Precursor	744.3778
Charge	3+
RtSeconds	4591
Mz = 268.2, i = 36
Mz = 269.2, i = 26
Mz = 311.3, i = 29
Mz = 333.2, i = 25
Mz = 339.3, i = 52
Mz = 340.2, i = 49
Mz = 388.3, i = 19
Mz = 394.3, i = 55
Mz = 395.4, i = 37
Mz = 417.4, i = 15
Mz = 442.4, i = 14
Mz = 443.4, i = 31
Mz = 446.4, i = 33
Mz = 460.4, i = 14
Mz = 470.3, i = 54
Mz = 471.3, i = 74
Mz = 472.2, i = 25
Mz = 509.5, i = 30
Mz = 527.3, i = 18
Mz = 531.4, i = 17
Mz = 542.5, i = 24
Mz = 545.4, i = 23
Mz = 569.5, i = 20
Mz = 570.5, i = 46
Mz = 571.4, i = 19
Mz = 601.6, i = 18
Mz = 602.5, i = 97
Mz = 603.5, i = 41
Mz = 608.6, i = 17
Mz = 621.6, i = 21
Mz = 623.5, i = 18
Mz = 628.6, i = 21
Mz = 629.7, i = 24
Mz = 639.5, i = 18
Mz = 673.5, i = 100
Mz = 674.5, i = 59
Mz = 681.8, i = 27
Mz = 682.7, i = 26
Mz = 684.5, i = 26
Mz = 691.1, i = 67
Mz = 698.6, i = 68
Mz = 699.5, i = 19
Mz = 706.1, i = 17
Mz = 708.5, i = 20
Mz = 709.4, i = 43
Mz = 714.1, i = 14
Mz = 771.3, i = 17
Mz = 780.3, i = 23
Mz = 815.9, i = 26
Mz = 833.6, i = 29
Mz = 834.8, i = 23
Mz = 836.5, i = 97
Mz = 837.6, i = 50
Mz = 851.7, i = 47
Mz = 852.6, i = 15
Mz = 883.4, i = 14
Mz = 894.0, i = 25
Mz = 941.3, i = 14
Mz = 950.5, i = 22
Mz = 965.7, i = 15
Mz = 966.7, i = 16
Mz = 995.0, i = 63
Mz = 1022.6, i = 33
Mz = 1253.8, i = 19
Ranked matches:
1. ENPKGIIVQDDGEYAGVIGEK | very high, 99%
Modified residues: none; Explained intensity: 42%; Backbone bonds with an ion: 12 of 20; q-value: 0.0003; Precursor neutral mass: 2230.112 Da; Residues the ladder does not order: E1-N2, P3-I6, I7-V8, Q9-D10, G19-K21
Identified fragments:
333.2	y(3)
446.4	y(4)
545.4	y(5)
569.5	y(11) 2+
602.5	y(6)
603.5	y(6) iso1
639.5	b(6)
673.5	y(7)
691.1	y(13) 2+
698.6	b(13) 2+
780.3	b(14) 2+
833.6	b(8)-H2O
836.5	y(8)
837.6	y(8) iso1
851.7	b(8)
852.6	b(8) iso1
941.3	b(18)-H2O 2+
965.7	y(9)
995.0	y(19) 2+
1022.6	y(10)

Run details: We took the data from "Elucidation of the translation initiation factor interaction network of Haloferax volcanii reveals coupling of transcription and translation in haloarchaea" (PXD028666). Taxonomy: Haloferax volcanii. Protein digestion was performed with trypsin. MS instrument: LTQ Orbitrap Velos | fragmentation: CID. The fragment scans are low resolution (about ±0.5 m/z).